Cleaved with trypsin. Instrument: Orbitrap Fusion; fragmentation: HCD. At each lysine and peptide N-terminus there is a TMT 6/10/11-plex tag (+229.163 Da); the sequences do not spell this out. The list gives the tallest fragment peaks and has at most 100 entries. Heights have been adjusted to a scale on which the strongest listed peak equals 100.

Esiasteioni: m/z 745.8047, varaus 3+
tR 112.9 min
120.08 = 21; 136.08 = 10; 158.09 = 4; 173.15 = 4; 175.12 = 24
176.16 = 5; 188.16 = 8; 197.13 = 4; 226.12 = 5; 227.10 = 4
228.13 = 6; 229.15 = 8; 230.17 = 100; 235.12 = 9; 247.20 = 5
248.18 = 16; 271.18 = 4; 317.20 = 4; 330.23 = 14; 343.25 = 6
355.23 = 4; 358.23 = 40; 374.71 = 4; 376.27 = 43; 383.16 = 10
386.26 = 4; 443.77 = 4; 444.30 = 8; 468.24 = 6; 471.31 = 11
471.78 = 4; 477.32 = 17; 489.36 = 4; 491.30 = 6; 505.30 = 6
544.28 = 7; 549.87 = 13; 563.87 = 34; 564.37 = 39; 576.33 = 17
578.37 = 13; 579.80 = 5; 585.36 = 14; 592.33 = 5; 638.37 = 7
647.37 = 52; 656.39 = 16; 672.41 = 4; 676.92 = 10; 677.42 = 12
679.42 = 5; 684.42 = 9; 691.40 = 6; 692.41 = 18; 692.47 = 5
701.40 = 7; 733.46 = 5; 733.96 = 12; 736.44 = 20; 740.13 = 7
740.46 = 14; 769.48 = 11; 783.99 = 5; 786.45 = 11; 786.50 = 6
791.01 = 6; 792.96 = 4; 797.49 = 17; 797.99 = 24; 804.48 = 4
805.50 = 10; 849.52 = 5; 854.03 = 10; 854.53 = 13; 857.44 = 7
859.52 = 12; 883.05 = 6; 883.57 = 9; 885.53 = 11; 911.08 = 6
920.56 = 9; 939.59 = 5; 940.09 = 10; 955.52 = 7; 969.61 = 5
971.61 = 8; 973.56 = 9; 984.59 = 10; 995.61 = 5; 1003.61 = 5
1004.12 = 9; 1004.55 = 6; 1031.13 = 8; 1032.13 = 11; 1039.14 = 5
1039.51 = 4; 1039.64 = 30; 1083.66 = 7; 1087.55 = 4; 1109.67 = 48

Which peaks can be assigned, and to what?
175.12 is y1, 883.57 is y7, 1109.67 is y9, 733.96 is y10(2+), 883.05 is y13(2+), 939.59 is y14(2+), 358.23 is b1, 471.31 is b2, 585.36 is b3, 656.39 is b4, 769.48 is b5, 563.87 is b6(2+), 676.92 is b8(2+), 733.46 is b9(2+), 797.49 is b10(2+), 854.03 is b11(2+), 158.09 is y1-NH3, 271.18 is y2-NH3, 330.23 is a1, 740.13 is precursor-NH3(3+), 355.23 is internal-LQI, 468.24 is internal-PELQ, 230.17 is whole tag, 564.37 is b6(2+) 13C, 677.42 is b8(2+) 13C, 740.46 is precursor-NH3(3+) 13C, 797.99 is b10(2+) 13C, 854.53 is b11(2+) 13C, 940.09 is y14(2+) 13C

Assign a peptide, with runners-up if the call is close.
1. QINALKPELQILQLR, very high

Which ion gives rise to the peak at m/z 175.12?
Peak at m/z 175.12, assigned y1: the last residue (R), charge 1+.

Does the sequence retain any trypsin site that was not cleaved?
The peptide contains none.

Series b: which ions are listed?
b1, b2, b3, b4, b5, b6, b8, b9, b10 and b11.

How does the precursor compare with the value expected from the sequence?
From the calculated m/z, 745.8033, an error of +1.9 ppm follows.